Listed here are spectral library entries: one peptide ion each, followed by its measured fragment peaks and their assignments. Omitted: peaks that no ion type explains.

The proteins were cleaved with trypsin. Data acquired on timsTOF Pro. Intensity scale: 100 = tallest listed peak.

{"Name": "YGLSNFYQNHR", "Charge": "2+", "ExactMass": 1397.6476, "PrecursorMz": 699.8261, "Mz": [221.087,359.175,409.186,426.215,554.269,580.786,589.784,690.811,717.334,864.394,978.443,1065.478], "ab": [37.9,22.3,20.5,38.6,33.2,22.8,60.2,29.5,100.0,65.6,29.5,56.8], "label": ["b2","y5 2+","y3-NH3","y3","y4","y9-H2O 2+","y9 2+","precursor-H2O 2+","y5","y6","y7","y8"]}
Est. probability: 0.99